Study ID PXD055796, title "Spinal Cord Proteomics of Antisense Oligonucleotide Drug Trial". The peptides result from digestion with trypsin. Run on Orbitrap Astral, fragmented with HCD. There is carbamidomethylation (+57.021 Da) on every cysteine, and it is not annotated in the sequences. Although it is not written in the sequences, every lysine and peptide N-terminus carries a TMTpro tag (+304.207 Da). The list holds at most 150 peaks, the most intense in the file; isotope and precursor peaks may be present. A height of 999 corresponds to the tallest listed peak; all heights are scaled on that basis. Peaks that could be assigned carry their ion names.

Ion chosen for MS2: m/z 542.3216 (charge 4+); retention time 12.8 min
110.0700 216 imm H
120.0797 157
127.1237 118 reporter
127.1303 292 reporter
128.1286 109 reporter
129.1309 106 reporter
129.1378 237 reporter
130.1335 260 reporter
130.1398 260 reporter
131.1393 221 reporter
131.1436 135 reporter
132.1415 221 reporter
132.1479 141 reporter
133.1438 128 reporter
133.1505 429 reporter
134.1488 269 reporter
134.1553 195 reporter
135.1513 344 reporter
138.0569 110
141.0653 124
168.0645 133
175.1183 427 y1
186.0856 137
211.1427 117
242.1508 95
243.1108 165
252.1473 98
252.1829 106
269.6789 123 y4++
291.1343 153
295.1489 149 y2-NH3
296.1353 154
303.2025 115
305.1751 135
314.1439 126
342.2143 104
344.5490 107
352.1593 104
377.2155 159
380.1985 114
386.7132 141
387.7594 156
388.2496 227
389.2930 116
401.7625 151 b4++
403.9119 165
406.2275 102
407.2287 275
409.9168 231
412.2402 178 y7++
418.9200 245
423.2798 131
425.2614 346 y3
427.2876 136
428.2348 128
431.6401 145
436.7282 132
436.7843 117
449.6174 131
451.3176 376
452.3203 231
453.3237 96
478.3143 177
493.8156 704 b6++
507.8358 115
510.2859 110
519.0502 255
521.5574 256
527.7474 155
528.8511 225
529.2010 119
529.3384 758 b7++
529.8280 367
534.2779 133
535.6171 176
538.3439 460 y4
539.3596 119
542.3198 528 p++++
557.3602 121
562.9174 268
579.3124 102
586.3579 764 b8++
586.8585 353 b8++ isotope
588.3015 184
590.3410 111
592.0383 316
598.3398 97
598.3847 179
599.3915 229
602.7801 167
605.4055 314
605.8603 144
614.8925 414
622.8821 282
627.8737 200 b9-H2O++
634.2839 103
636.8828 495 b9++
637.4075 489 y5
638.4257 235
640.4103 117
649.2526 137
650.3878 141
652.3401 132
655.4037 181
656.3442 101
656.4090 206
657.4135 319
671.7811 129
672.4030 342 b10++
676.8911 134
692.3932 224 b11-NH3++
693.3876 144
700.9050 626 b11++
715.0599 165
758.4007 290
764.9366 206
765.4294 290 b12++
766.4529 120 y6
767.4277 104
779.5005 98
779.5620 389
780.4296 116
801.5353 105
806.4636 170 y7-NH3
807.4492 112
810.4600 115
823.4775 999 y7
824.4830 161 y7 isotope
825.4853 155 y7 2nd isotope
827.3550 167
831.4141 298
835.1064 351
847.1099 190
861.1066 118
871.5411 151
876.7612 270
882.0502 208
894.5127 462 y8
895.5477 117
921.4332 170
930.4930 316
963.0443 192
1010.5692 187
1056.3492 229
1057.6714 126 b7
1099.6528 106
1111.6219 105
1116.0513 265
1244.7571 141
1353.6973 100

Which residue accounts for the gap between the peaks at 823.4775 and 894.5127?
Observed difference: 71.0352. Matching residue: alanine (A). Residue mass: 71.0371.

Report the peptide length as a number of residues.
The peptide is 17 residues long.

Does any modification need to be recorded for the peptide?
Modifications to report: none.

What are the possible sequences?
RDLIALANTAGEVLLHR
Reliability: 99%
Close rivals: none